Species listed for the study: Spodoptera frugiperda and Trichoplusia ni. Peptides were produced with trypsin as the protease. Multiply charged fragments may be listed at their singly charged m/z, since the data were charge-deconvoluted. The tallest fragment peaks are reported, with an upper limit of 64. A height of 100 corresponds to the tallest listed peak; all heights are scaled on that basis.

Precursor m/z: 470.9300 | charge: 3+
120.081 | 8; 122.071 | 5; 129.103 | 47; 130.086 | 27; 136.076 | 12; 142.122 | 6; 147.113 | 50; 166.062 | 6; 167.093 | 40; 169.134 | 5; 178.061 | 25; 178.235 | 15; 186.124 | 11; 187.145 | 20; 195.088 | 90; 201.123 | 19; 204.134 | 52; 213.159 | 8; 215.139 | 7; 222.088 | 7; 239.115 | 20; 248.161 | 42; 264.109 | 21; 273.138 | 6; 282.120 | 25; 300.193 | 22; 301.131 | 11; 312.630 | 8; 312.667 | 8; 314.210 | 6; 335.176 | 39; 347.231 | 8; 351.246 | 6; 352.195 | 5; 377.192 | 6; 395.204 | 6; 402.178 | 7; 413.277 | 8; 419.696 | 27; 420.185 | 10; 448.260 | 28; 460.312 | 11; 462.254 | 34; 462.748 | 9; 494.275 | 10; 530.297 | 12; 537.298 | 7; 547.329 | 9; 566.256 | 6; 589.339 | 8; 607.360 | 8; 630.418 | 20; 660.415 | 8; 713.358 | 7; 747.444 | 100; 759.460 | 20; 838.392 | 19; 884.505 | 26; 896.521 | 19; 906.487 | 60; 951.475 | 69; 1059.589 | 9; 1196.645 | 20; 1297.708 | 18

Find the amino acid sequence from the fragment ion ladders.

The neutral mass calculated from the precursor m/z 470.9300 and charge 3+ is 1409.768 Da.

Reading from the C-terminal end, the y series starts at water plus a proton (19.018):
y1 147.113: +128.095 = K
y2 248.161: +101.048 = T
y3 347.231: +99.070 = V
y4 460.312: +113.081 = L/I
y6 630.418: +170.106 = perhaps A + V, or G + L/I (order unknown)
y7 759.460: +129.042 = E
y8 896.521: +137.061 = H
y9 1059.589: +163.068 = Y
y10 1196.645: +137.056 = H
y11 1297.708: +101.063 = T
Step from the last y ion to MH+: 113.07 = L/I

Stepping through the b ions from the N-terminus, beginning from a proton (1.007):
b2 215.139: +214.132 = perhaps L/I + T (order unknown)
b3 352.195: +137.056 = H
b? 838.392: +486.197 = an unassigned stretch
b? 951.475: +113.083 = L/I

The complement of y 630.418 lies 57.03 from b 838.392: G

Matched to LTHYHEGLLVTK, 1409.767 Da calc. The steps do not tell L from I, so the letters chosen there are not shown by the ladders.

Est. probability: 99%
Fragment ions: 129.103 [y1-18], 130.086 [y1-17], 136.076 [immonium Y], 147.113 [y1], 187.145 [a2], 215.139 [b2], 248.161 [y2], 314.210 [LVT internal], 347.231 [y3], 352.195 [b3], 402.178 [THY internal], 419.696 [b7^2], 460.312 [y4], 530.297 [y9^2], 630.418 [y6], 759.460 [y7], 838.392 [b7], 896.521 [y8], 951.475 [b8], 1059.589 [y9], 1196.645 [y10], 1297.708 [y11]